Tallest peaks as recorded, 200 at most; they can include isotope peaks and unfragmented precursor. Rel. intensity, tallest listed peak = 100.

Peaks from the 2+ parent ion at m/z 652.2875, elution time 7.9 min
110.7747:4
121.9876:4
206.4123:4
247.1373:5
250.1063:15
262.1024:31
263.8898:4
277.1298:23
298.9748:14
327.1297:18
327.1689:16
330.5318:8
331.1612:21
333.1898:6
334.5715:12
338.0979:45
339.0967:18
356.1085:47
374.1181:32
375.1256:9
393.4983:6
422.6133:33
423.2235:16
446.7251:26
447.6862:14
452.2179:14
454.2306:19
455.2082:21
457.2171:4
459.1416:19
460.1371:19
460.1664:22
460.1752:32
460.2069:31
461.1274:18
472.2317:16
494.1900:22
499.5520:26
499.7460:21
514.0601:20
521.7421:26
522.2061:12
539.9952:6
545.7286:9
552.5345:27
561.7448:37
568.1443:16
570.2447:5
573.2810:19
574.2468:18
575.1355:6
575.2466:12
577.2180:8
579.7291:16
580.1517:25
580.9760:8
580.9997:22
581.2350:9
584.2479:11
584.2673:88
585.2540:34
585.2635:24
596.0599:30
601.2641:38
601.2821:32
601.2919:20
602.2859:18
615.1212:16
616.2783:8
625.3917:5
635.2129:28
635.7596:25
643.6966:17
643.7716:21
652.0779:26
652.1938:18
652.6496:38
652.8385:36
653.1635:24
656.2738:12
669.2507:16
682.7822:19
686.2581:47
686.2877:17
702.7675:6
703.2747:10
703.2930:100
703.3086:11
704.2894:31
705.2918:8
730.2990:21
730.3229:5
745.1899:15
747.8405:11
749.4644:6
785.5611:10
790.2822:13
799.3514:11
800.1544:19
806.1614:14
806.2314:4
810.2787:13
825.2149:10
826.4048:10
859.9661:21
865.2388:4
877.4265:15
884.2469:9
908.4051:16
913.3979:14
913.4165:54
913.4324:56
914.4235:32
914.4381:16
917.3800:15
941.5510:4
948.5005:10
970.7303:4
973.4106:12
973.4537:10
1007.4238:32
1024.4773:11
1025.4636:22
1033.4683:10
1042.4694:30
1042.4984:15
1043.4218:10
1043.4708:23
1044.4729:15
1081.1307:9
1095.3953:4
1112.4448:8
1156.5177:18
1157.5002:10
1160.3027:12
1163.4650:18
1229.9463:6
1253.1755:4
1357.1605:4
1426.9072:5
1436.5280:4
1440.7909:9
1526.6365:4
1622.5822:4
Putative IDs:
* DKSENEPIENE (99%)
Mods: none; Theoretical neutral mass: 1302.5576 Da; Share of listed intensity explained: 25%; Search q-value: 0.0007; Protein: Succinate--CoA ligase [GDP-forming] subunit beta, mitochondrial (Suclg2, Q9Z2I8); Location: 279-289; Species: Mus musculus
Peak annotations: 262.1024 y2, 331.1612 b3, 374.1181 y3-NH3, 454.2306 internal NEPI, 457.2171 b8²⁺, 460.1664 internal SENE, 460.2069 b4, 521.7421 b9²⁺, 570.2447 b10-NH3²⁺, 574.2468 b5, 575.2466 b5+i, 584.2479 y5-NH3, 601.2821 y5, 602.2859 y5+i, 643.7716 p-NH3²⁺, 686.2581 b6-NH3, 703.2930 b6, 730.3229 y6, 913.4324 b8, 914.4381 b8+i, 973.4106 y8, 1024.4773 b9-H2O, 1042.4694 b9, 1043.4218 y9-NH3, 1043.4708 b9+i, 1044.4729 b9+2i, 1156.5177 b10

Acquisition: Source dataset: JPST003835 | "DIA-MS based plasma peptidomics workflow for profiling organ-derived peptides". Organism: Mus musculus. Experimental condition: material: liver; extract: endogenous peptide extract. Digestion protocol: none (no protease). MS/MS acquired on timsTOF HT.